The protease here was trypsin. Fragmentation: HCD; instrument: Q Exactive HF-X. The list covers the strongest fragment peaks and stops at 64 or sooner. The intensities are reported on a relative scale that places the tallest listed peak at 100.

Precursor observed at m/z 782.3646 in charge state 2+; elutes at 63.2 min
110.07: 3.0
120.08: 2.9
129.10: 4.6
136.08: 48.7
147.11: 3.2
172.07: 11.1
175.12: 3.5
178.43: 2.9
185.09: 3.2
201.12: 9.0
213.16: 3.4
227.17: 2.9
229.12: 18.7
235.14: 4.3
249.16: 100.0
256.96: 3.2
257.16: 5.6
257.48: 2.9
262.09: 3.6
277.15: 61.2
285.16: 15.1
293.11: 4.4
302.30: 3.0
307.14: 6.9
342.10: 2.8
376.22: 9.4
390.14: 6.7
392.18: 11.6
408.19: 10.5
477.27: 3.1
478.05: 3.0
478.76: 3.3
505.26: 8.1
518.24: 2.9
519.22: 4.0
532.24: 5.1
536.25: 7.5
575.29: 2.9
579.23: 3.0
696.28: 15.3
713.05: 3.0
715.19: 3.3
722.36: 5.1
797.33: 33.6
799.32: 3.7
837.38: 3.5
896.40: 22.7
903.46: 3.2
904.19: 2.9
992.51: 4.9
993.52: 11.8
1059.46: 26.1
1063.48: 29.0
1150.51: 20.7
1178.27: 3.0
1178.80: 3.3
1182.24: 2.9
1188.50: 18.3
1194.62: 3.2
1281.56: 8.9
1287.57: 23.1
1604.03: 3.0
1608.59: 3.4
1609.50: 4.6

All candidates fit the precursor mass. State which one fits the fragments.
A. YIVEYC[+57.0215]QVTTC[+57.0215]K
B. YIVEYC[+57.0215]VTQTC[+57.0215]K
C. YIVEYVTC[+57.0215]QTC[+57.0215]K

Candidate C. Counting the matched b and y ions gives 10 for A, 11 for B and 13 for C.

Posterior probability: 99%
Labelled peaks:
129.10  y(1)-H2O
136.08  immonium Y
147.11  y(1)
201.12  int VT
213.16  int IV
229.12  int VE
249.16  a(2)
262.09  int TC[+57.0215]
277.15  b(2)
293.11  int EY
307.14  y(2)
376.22  b(3)
390.14  int TC[+57.0215]Q
392.18  int VEY
408.19  y(3)
477.27  a(4)
505.26  b(4)
518.24  y(4)-H2O
519.22  y(4)-NH3
536.25  y(4)
696.28  y(5)
797.33  y(6)
896.40  y(7)
1059.46  y(8)
1188.50  y(9)
1287.57  y(10)